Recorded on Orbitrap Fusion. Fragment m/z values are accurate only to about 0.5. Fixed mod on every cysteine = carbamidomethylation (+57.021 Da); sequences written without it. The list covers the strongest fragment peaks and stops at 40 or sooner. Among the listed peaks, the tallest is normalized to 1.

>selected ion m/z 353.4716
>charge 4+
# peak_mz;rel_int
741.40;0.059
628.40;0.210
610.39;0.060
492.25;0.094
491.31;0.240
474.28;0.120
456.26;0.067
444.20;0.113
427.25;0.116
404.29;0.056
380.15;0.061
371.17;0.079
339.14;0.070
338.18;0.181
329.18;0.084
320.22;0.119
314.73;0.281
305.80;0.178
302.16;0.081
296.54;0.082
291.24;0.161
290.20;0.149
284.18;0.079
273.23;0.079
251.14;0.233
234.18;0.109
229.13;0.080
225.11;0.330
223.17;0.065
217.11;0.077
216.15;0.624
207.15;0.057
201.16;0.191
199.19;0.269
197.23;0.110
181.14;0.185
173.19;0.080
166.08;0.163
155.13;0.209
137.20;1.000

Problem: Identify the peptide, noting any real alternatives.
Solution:
- SQLDIIIHSLK(+8.01)K(+8.01) (0.99)

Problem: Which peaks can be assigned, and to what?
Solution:
- 137.20: y1-H2O
- 155.13: y1
- 216.15: b2
- 273.23: y2-H2O
- 291.24: y2
- 314.73: y5++
- 329.18: b3
- 371.17: y6++
- 404.29: y3
- 444.20: b4
- 474.28: y4-NH3
- 491.31: y4
- 492.25: y4 isotope
- 610.39: y5-H2O
- 628.40: y5
- 741.40: y6

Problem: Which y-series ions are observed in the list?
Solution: y1, y2, y3, y4, y5 and y6.

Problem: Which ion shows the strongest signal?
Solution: That peak, m/z 137.20, is y1-H2O: the last residue (K), charge 1+ after loss of water.

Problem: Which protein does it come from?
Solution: X-ray repair cross-complementing protein 5 (XRCC5, P13010), residues 145 to 156.

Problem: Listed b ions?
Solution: b2, b3 and b4.